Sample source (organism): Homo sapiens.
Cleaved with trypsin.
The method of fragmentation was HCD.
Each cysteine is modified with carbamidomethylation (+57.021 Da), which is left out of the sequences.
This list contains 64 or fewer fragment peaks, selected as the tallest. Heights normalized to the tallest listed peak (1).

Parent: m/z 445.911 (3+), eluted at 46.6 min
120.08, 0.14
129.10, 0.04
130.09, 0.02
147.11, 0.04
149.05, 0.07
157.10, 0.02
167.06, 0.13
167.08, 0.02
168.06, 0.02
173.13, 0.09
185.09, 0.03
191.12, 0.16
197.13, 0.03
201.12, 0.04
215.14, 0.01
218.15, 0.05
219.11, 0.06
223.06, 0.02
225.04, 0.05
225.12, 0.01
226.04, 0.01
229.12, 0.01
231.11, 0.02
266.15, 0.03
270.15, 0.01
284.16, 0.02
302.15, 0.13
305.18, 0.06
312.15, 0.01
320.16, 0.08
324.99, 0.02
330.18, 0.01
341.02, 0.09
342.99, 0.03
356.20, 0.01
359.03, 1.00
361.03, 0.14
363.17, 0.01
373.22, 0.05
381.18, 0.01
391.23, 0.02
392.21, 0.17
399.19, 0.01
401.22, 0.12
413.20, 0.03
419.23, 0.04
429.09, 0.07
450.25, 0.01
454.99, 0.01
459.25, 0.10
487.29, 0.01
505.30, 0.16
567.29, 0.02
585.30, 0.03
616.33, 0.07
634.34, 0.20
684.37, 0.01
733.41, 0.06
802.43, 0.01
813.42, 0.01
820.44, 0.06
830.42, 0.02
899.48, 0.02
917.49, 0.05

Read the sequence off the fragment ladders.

The precursor is at m/z 445.911, its charge is 3+, and its neutral mass is 1334.711 Da.

We read the y series from the C-terminus, starting from water plus a proton (19.018):
y1 147.11: +128.09 = K
y2 218.15: +71.04 = A
y3 305.18: +87.03 = S
y4 392.21: +87.03 = S
y5 505.30: +113.09 = L/I
y6 634.34: +129.04 = E
y7 733.41: +99.07 = V
y8 820.44: +87.03 = S
y9 917.49: +97.05 = P
From the final y ion to the whole peptide (MH+): 418.23 = a gap of unknown composition

Beginning at a proton (1.007), read the b ions from the N-terminus:
b2 219.11: +218.10 = maybe A + F; order not shown
b3 320.16: +101.05 = T
b4 419.23: +99.07 = V

These steps get as far as <218.10>TVPSVELSSAK, leaving the gaps open. L is written for L/I.

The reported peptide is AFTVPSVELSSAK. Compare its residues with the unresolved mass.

AF weighs 218.106, for the gap of 218.10.
Its calculated mass is 1334.708 Da, and the precursor gives 1334.711.

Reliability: 99%
Ions assigned:
immonium F	120.08
y(1)-H2O	129.10
y(1)-NH3	130.09
y(1)	147.11
int(PS-CO)	157.10
int(PS-H2O)	167.08
int(PS)	185.09
a(2)	191.12
int(VP)	197.13
y(2)-NH3	201.12
y(2)	218.15
b(2)	219.11
int(VE)	229.12
int(VPS-H2O)	266.15
int(VPS)	284.16
b(3)-H2O	302.15
y(3)	305.18
b(3)	320.16
a(4)	391.23
y(4)	392.21
b(4)-H2O	401.22
int(PSVE)	413.20
b(4)	419.23
y(9)-H2O^2	450.25
y(9)^2	459.25
y(5)-H2O	487.29
y(5)	505.30
b(6)-H2O	585.30
y(6)-H2O	616.33
y(6)	634.34
b(7)-H2O	684.37
y(7)	733.41
y(8)-H2O	802.43
b(8)-H2O	813.42
y(8)	820.44
y(9)-H2O	899.48
y(9)	917.49